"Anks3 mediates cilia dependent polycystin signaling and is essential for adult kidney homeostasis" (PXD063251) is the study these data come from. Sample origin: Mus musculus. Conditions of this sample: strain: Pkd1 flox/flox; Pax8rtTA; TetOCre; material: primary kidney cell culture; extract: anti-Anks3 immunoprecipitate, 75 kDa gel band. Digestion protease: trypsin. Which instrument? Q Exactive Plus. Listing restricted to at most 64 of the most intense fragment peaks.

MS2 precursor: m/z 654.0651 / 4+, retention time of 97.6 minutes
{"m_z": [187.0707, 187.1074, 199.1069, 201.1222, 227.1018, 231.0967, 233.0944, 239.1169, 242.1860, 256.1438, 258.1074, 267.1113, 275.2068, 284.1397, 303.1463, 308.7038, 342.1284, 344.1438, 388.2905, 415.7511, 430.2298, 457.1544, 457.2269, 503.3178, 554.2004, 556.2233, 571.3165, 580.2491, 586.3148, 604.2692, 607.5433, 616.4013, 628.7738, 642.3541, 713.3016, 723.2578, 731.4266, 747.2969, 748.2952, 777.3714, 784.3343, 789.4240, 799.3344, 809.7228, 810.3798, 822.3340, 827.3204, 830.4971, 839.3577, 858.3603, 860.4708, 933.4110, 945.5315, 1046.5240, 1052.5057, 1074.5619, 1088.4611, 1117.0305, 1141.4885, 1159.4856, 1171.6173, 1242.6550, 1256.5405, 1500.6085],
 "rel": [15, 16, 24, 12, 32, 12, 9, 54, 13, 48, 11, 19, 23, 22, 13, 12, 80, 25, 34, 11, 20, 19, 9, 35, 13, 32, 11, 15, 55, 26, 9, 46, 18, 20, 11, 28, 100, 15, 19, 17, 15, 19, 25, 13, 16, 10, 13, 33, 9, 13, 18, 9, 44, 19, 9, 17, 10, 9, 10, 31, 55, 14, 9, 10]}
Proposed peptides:
1) WPPEDDVC(+71.04)KTEAPEDVDLDLKK: leaning
Peak assignments:
y2: 275.2068
y3: 388.2905
y4: 503.3178
y5: 616.4013
y5(2+): 308.7038
y6: 731.4266
y7: 830.4971
y7(2+): 415.7511
y8: 945.5315
y9: 1074.5619
y10: 1171.6173
y10(2+): 586.3148
y11: 1242.6550
y18(2+): 1052.5057
y19(2+): 1117.0305
y20(3+): 777.3714
y21(3+): 809.7228
y21(4+): 607.5433
b2: 284.1397
b7: 839.3577
b9: 1141.4885
b12-17(2+): 713.3016
a2: 256.1438
internal PE-28: 199.1069
internal PE: 227.1018
internal TE: 231.0967
internal LK: 242.1860
internal C(+71.04)K: 303.1463
internal PED: 342.1284
internal EDV: 344.1438
internal KTEA: 430.2298
internal PEDD: 457.1544
internal DLDL: 457.2269
internal PEDDV: 556.2233